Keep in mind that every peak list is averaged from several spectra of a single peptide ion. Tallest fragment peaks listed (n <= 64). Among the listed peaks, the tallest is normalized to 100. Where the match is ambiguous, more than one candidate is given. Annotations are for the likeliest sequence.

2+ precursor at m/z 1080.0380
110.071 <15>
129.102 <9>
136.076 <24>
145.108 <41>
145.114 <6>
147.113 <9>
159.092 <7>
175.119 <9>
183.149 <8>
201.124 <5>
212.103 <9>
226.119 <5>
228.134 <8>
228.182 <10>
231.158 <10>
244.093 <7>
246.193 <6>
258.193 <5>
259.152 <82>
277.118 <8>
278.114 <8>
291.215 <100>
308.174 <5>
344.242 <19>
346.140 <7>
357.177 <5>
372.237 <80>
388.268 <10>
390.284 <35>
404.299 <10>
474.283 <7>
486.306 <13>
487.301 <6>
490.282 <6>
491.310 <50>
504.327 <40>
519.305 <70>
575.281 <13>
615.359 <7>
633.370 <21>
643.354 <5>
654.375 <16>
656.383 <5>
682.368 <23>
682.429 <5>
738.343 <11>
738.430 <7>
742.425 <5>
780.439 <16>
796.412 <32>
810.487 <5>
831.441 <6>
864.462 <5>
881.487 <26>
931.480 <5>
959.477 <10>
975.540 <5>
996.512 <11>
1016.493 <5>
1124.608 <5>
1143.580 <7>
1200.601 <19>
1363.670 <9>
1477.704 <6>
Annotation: immonium Y (136.076); cleaved tag (145.108); a1 (231.158); EN internal (244.093); b1 (259.152); FE internal (277.118); YN internal (278.114); y1 (291.215); a2 (344.242); b2 (372.237); y2 (390.284); y3-NH3 (487.301); a3 (491.310); y3 (504.327); b3 (519.305); y4-H2O (615.359); y4 (633.370); a4 (654.375); b4 (682.368); y5 (780.439); b5 (796.412); y6-NH3 (864.462); y6 (881.487); a6 (931.480); b6 (959.477); y7 (996.512); b7 (1016.493); y8 (1143.580); y9 (1200.601); y10 (1363.670); y11 (1477.704)
Likeliest peptide: [+144.1021]-NLFYNYGFDTFENVK[+144.1021], confident
Mods: an iTRAQ 4-plex tag on the N-terminus and an iTRAQ 4-plex tag on K15 | Calculated monoisotopic mass: 2158.0615 Da

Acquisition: Organism: Plasmodium falciparum. Frag. method: HCD.